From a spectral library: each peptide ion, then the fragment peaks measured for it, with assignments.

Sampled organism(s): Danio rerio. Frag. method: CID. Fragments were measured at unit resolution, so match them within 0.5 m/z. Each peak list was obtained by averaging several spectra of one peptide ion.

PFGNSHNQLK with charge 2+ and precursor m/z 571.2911
562.80[999]
562.20[691] parent-H2O(2+)
897.40[647] y8
563.20[613]
522.60[518] y9(2+)
553.60[419]
523.20[390]
898.40[348] y8 13C
449.20[310] y8(2+)
554.20[280]
995.40[266] b9
640.20[265] b6
502.20[245] y4
639.40[237] y5
217.00[231] a2
527.60[205]
726.40[201] y6
882.20[185] b8
433.20[179]
484.00[173]
416.20[170] b4
528.20[170]
545.20[163]
561.20[162]
565.00[162]
442.00[152]
539.60[149]
880.40[148] y8-NH3
503.20[147]
476.00[147]
244.80[144]
978.40[144] b9-NH3
485.20[136]
622.20[135] b6-H2O or y5-NH3
899.60[135]
996.40[130] b9 13C
424.20[129]
979.40[129]
498.20[129]
441.60[125]
Probability: 99%

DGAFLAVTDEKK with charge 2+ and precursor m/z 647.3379
790.60[999] y7
589.80[579] y11(2+)
903.60[547] y8
719.40[527] y6
620.40[513] y5
590.40[477]
791.40[383] y7 13C
638.40[333] parent-H2O(2+)
525.80[261]
639.00[258]
575.40[238] b6
904.60[237] y8 13C
275.20[215] y2
244.00[209] b3
631.00[205]
639.40[203]
650.00[186]
404.40[184] y3
636.40[183]
518.80[180]
526.40[178]
519.40[177] y4
386.20[176]
640.40[176]
312.20[171]
720.40[166] y6 13C
391.20[165] b4
629.40[165]
403.80[163]
557.40[158] b6-H2O
621.40[157] y5 13C
630.60[150]
536.40[148]
641.00[135]
634.40[132]
622.80[132]
276.20[131]
561.80[128]
792.40[127]
459.40[125]
Probability: 99%

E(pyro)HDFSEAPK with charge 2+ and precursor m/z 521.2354
512.20[999] parent-H2O(2+)
793.40[821] y7
531.40[719] y5
511.20[698] b4
364.20[687] b3
249.00[562] b2
483.20[493]
678.40[445] y6
315.20[379] y3
512.80[365]
244.00[291] y2
794.40[264] y7 13C
532.40[229] y5 13C
727.20[196] b6
798.40[177] b7
221.00[173] a2
580.20[165] b5-H2O
513.20[164]
226.00[149]
513.80[145]
679.40[144] y6 13C
709.20[144] b6-H2O
503.20[143]
365.20[138] b3 13C
598.20[138] b5
484.20[136]
503.80[127]
510.20[124]
175.80[119]
728.20[107] b6 13C
799.40[107] b7 13C
780.40[95] b7-H2O
444.20[93] y4
781.20[86]
250.00[83]
710.20[82] b6-H2O 13C
245.00[79]
486.20[78]
504.20[78]
491.00[76]
Probability: 99%

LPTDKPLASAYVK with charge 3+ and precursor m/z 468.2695
430.80[999] y12(3+)
597.00[464] y11(2+)
462.40[453]
597.40[344]
645.40[297] y12(2+)
646.00[244]
658.40[127]
646.40[114]
659.00[101]
636.40[97] y12-H2O(2+)
848.60[85] y8
461.80[76]
424.80[74]
588.00[70]
567.40[69] y5
637.00[68]
588.40[63]
602.00[60]
638.40[58] y6
439.40[52]
659.40[52]
602.40[51]
598.40[49]
546.40[47] y10(2+)
211.00[47]
488.80[41]
849.60[39] y8 13C
637.40[39]
489.40[37]
457.00[33]
183.00[32]
458.80[31]
480.40[30] y4
461.40[30]
647.00[28]
432.20[28]
459.80[27]
461.00[27]
546.80[27]
460.40[26]
Probability: 99%